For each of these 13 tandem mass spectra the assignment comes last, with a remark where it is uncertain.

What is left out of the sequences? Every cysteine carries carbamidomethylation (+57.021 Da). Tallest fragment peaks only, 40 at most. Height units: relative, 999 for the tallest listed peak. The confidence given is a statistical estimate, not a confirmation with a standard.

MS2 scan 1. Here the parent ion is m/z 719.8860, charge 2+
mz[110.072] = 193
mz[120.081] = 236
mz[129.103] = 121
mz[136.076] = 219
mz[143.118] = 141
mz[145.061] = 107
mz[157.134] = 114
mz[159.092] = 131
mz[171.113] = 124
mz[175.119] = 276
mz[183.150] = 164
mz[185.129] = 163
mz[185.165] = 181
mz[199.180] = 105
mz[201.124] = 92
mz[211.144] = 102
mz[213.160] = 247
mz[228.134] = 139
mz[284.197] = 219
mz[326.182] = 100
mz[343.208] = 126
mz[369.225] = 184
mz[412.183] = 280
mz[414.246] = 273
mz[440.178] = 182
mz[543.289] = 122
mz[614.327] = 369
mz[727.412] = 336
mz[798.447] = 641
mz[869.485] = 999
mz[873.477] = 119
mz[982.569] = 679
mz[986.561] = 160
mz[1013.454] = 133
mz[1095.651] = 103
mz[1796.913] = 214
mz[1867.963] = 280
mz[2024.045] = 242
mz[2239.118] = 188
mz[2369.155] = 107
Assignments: 175.119 (y1) | 343.208 (y3) | 414.246 (y4) | 543.289 (y5) | 614.327 (y6) | 727.412 (y7) | 798.447 (y8) | 869.485 (y9) | 982.569 (y10) | 1095.651 (y11) | 326.182 (y3-NH3) | 440.178 (b5-NH3) | 143.118 (internal GL-CO) | 157.134 (internal LA-CO) | 171.113 (internal GL) | 185.129 (internal LA) | 284.197 (internal GLL)
Proposed peptide: NGN[Deamidated]GLLAALAEAPAR
ID confidence: moderate, 75%
Close rivals: N[Deamidated]GNGLLAALAEAPAR - very low, 20%
Positional isomers that this scan does not fully resolve.

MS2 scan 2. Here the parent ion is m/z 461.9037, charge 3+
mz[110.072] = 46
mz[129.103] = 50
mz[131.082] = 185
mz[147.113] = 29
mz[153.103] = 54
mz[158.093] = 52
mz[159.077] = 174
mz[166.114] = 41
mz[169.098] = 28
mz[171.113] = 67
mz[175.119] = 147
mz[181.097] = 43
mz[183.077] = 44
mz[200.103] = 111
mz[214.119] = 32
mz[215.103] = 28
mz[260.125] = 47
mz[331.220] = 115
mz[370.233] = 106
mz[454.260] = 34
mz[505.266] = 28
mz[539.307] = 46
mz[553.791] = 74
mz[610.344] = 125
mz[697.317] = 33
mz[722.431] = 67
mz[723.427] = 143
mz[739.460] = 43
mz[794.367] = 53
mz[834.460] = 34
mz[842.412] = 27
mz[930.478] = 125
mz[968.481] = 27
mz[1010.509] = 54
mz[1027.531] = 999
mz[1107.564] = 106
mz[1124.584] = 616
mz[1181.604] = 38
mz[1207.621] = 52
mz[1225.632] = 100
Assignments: 175.119 (y1) | 331.220 (y2) | 166.114 (y2^2) | 930.478 (y8) | 1027.531 (y9) | 1124.584 (y10) | 1225.632 (y11) | 159.077 (b2) | 260.125 (b3) | 158.093 (y1-NH3) | 842.412 (y7-NH3) | 1010.509 (y9-NH3) | 505.266 (y9-H2O^2) | 1107.564 (y10-NH3) | 553.791 (y10-H2O^2) | 1207.621 (y11-H2O) | 131.082 (a2) | 169.098 (internal PA) | 200.103 (internal AQ)
Proposed peptide: SATPPAQSPTDRR
ID confidence: very high, 99%
Molecular formula: C56H94N20O21 | Calculated mass: 1382.6902 Da

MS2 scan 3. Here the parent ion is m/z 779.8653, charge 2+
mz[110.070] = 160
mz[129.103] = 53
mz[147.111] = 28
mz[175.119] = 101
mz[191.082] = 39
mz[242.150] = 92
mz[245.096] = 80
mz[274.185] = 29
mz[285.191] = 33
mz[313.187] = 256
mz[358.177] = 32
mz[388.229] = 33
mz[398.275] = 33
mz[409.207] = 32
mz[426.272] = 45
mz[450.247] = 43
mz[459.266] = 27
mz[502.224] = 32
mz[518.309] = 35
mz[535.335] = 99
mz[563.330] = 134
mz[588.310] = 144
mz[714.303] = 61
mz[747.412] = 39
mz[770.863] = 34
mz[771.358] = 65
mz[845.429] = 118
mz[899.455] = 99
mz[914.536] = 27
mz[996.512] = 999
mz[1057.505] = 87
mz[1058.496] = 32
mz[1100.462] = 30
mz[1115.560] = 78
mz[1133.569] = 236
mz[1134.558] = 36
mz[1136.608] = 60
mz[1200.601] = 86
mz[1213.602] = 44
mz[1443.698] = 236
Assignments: 175.119 (y1) | 459.266 (y4) | 588.310 (y5) | 845.429 (y7) | 1057.505 (y9) | 1213.602 (y10) | 1443.698 (y12) | 502.224 (b4) | 714.303 (b6) | 1100.462 (b9) | 770.863 (precursor-H2O^2) | 771.358 (precursor-NH3^2)
Proposed peptide: DTERPDAWEVQGR
ID confidence: very high, 99%
Molecular formula: C65H99N21O24 | Calculated mass: 1557.7172 Da

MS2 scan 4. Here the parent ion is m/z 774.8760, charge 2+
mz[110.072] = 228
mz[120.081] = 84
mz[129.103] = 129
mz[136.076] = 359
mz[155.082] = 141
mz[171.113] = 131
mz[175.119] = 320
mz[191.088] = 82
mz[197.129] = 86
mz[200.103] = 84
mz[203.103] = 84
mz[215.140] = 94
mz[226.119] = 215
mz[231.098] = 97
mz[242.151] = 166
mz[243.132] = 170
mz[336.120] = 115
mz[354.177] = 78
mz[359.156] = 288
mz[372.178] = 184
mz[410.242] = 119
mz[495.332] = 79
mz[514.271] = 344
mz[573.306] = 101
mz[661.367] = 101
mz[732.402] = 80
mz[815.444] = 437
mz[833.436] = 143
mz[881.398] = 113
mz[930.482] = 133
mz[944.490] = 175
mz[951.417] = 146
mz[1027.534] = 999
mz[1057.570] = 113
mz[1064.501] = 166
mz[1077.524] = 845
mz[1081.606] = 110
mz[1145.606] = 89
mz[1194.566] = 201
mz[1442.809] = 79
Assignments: 175.119 (y1) | 881.398 (y7) | 1077.524 (y9) | 231.098 (b2) | 359.156 (b3) | 203.103 (a2) | 120.081 (Imm-F)
Proposed peptide: TEQLPVFSDDELR
ID confidence: high, 90%
Molecular formula: C67H105N17O25 | Calculated mass: 1547.7468 Da

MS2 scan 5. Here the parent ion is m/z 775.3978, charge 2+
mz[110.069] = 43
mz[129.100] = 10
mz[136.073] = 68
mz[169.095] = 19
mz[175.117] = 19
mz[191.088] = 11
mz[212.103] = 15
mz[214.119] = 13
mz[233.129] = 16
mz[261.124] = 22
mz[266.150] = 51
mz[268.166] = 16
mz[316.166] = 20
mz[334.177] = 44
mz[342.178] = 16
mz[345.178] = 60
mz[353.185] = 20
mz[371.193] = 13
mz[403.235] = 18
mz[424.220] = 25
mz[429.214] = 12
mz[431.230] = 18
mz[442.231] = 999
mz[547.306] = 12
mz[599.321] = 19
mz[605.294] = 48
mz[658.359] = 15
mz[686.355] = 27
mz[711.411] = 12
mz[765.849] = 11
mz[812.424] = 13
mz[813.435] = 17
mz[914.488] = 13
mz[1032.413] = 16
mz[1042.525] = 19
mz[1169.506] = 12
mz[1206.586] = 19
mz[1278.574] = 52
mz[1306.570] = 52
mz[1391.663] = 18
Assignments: 175.117 (y1) | 812.424 (y7) | 1042.525 (y9) | 212.103 (b3-H2O) | 136.073 (Imm-Y)
Proposed peptide: ATGLYETPNETVPR as its M+2 isotope
ID confidence: very low, 30%
Close rivals: RGMRTGTVDAAWAR as its M+2 isotope - very low, 15%; something else - low, 55%
The fragments do not clearly separate these candidates.

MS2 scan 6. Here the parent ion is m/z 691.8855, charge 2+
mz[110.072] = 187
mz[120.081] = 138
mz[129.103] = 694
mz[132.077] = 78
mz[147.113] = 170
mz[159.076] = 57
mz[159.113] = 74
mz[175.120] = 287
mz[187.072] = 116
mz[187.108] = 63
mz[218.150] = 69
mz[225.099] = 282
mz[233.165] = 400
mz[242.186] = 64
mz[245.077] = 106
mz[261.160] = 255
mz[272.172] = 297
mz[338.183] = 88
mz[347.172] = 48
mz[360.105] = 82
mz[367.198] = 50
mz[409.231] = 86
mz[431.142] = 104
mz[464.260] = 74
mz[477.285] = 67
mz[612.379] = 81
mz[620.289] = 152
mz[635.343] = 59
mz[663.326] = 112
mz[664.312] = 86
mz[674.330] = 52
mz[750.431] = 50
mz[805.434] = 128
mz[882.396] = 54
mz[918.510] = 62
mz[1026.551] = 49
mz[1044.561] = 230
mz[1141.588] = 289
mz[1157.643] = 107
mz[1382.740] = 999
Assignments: 175.120 (y1) | 272.172 (y2) | 409.231 (y3) | 805.434 (y7) | 918.510 (y8) | 464.260 (b5) | 110.072 (Imm-H)
Proposed peptide: AVGVHILPADHPR as its M+1 isotope
ID confidence: low, 60%
Close rivals: something else - low, 40%

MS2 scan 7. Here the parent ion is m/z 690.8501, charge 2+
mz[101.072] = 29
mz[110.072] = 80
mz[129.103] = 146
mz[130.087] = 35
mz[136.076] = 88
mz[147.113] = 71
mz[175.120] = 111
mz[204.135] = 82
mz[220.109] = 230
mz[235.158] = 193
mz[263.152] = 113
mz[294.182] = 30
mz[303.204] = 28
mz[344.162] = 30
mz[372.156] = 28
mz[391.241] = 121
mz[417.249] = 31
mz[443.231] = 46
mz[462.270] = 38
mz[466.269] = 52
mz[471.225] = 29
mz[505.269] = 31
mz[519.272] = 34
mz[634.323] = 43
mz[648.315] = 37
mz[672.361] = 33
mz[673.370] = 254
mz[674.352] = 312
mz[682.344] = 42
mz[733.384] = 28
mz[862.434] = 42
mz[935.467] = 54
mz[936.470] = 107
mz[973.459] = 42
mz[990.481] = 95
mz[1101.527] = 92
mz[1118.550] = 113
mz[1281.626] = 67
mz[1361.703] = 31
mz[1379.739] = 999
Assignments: 147.113 (y1) | 294.182 (y2) | 391.241 (y3) | 634.323 (y5) | 733.384 (y6) | 862.434 (y7) | 1118.550 (y9) | 263.152 (b2) | 519.272 (b4) | 648.315 (b5) | 990.481 (b8) | 129.103 (y1-H2O) | 130.087 (y1-NH3) | 973.459 (y8-NH3) | 1101.527 (y9-NH3) | 235.158 (a2) | 682.344 (precursor-NH3^2) | 471.225 (internal QEVN) | 101.072 (Imm-Q) | 110.072 (Imm-H)
Proposed peptide: [Delta:H(2)C(2)]-VHQQEVNEPFK
ID confidence: high, 85%
Close rivals: something else - very low, 15%
Calculated mass: 1379.6834 Da

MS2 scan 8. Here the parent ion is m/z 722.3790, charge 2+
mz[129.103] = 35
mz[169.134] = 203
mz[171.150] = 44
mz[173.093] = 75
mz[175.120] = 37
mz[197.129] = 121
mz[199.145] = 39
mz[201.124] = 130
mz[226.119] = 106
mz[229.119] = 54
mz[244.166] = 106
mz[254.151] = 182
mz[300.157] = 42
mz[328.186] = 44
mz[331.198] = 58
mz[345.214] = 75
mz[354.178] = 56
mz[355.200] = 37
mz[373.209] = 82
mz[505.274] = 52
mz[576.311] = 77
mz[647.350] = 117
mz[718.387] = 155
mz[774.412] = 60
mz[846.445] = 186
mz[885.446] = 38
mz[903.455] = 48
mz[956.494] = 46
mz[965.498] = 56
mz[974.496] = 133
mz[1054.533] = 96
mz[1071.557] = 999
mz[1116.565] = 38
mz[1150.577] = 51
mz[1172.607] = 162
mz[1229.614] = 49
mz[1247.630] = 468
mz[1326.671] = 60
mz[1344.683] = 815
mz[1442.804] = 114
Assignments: 175.120 (y1) | 505.274 (y5) | 576.311 (y6) | 647.350 (y7) | 718.387 (y8) | 846.445 (y9) | 974.496 (y10) | 1071.557 (y11) | 1172.607 (y12) | 173.093 (b2) | 373.209 (b4) | 956.494 (y10-H2O) | 1054.533 (y11-NH3) | 254.151 (b3-H2O) | 355.200 (b4-H2O) | 244.166 (a3) | 345.214 (a4) | 201.124 (internal TV) | 226.119 (internal PQ) | 354.178 (internal PQQ)
Proposed peptide: ATVTPQQAAATATGR
ID confidence: very high, 99%
Molecular formula: C59H102N20O22 | Calculated mass: 1442.7478 Da

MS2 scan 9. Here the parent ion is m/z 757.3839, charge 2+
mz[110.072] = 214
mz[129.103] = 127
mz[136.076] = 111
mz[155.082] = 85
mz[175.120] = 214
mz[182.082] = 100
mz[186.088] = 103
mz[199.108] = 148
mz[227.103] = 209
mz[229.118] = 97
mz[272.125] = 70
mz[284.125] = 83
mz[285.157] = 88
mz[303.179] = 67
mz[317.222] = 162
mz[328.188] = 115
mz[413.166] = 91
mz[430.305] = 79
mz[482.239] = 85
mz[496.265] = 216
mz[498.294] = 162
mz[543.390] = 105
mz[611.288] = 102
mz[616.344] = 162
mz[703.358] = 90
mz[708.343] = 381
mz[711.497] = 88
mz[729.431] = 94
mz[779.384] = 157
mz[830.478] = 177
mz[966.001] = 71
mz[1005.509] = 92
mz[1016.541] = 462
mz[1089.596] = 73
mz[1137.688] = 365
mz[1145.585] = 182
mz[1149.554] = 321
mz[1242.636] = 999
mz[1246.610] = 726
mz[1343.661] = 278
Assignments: 175.120 (y1) | 616.344 (y6) | 729.431 (y7) | 830.478 (y8) | 1016.541 (y10) | 1145.585 (y11) | 1242.636 (y12) | 272.125 (b3) | 284.125 (internal PEG) | 413.166 (internal PEGE)
Proposed peptide: DGVPEGETLAEVAAR
ID confidence: high, 90%
Molecular formula: C63H104N18O25 | Calculated mass: 1512.7420 Da

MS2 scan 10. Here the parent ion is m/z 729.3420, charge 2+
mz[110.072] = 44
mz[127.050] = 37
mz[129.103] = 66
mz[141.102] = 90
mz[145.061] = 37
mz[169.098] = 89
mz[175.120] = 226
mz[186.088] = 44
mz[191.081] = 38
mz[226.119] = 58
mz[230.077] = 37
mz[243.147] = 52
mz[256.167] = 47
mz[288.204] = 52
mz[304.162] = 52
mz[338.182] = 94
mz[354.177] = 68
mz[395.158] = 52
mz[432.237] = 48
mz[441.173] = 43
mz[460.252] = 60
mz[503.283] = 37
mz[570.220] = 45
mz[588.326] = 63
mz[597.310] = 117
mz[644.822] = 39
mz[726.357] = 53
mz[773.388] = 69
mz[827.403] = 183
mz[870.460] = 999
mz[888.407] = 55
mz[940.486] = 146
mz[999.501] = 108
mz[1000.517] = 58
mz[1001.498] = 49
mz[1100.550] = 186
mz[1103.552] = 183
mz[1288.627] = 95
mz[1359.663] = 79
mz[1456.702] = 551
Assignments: 175.120 (y1) | 432.237 (y3) | 588.326 (y5) | 870.460 (y8) | 999.501 (y9) | 1100.550 (y10) | 230.077 (b3) | 441.173 (b6-H2O) | 570.220 (b7-H2O)
Proposed peptide: GGN[Deamidated]GATEPGQGVWAR
ID confidence: high, 95%
Molecular formula: C61H92N20O22 | Calculated mass: 1456.6695 Da

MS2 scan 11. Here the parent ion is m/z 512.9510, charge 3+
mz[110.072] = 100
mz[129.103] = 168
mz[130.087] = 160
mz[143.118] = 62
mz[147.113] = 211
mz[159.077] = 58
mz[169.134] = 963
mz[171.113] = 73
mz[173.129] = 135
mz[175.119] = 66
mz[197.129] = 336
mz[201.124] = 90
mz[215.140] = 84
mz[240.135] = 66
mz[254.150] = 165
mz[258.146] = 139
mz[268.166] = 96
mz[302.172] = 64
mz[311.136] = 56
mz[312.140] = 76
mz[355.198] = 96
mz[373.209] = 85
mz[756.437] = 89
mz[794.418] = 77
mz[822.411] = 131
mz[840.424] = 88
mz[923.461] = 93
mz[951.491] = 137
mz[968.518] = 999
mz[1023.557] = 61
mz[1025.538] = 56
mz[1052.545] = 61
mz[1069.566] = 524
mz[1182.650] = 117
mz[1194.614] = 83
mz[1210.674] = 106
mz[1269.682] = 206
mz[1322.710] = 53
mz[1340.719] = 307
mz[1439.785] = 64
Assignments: 147.113 (y1) | 756.437 (y6) | 968.518 (y8) | 1069.566 (y9) | 1182.650 (y10) | 1269.682 (y11) | 1340.719 (y12) | 1439.785 (y13) | 197.129 (b2) | 268.166 (b3) | 355.198 (b4) | 129.103 (y1-H2O) | 130.087 (y1-NH3) | 258.146 (y2-H2O) | 951.491 (y8-NH3) | 1052.545 (y9-NH3) | 1322.710 (y12-H2O) | 169.134 (a2) | 143.118 (internal VA-CO) | 159.077 (internal AS) | 171.113 (internal VA) | 173.129 (internal SI-CO) | 201.124 (internal SI) | 215.140 (internal IT) | 302.172 (internal SIT) | 373.209 (internal ASIT)
Proposed peptide: PVASITPDRPNLEK
ID confidence: very high, 99%
Molecular formula: C67H113N19O22 | Calculated mass: 1535.8308 Da

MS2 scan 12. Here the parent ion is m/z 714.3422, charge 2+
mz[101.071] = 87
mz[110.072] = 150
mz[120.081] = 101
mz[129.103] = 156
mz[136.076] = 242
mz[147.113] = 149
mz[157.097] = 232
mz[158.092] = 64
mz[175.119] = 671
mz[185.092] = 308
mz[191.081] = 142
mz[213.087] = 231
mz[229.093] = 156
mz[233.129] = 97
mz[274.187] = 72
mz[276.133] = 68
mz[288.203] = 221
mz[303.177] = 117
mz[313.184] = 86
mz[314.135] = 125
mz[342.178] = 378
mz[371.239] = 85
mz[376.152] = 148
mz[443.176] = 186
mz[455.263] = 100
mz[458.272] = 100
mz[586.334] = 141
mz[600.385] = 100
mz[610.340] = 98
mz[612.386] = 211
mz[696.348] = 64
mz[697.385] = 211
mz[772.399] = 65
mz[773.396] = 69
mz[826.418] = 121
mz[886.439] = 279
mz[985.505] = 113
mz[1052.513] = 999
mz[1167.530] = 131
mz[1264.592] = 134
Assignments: 175.119 (y1) | 274.187 (y2) | 458.272 (y4) | 586.334 (y5) | 772.399 (y7) | 886.439 (y8) | 985.505 (y9) | 185.092 (b2) | 314.135 (b3) | 443.176 (b4) | 158.092 (y1-NH3) | 342.178 (y6-H2O^2) | 157.097 (a2) | 101.071 (Imm-Q)
Proposed peptide: [Delta:H(2)C(2)]-SAEEVNADQPSVR
ID confidence: high, 85%
Close rivals: something else - very low, 15%
Calculated mass: 1426.6688 Da

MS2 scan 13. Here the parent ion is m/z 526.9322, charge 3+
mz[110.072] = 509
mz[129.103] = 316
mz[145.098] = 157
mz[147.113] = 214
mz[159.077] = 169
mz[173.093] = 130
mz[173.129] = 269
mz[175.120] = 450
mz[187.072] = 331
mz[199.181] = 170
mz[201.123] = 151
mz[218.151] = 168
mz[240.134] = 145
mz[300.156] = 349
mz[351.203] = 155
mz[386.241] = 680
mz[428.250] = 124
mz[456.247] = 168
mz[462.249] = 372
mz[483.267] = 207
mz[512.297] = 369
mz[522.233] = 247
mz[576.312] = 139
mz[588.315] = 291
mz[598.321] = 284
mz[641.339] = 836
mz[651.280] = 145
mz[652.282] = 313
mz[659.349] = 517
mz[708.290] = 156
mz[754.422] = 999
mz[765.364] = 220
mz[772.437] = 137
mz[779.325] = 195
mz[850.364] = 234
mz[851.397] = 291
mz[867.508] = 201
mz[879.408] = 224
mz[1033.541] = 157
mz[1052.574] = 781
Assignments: 147.113 (y1) | 218.151 (y2) | 145.098 (y3^2) | 386.241 (y4) | 598.321 (y6) | 129.103 (y1-H2O) | 201.123 (y2-NH3) | 708.290 (b7-H2O) | 779.325 (b8-H2O) | 850.364 (b9-H2O) | 240.134 (internal PAA) | 110.072 (Imm-H)
Proposed peptide: QGAATCHAALPDPAAK
ID confidence: moderate, 80%
Close rivals: something else - very low, 20%

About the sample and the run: Taxon: Streptomyces rimosus subsp. rimosus. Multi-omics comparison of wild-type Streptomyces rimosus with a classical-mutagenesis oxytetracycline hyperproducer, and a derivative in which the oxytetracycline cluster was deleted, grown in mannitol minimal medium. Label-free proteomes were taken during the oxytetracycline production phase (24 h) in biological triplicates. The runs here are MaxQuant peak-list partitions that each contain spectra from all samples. The digestion used trypsin. Source instrument: Q Exactive HF. These are deconvoluted peaks, so an ion of higher charge, the precursor included, can appear at its 1+ m/z.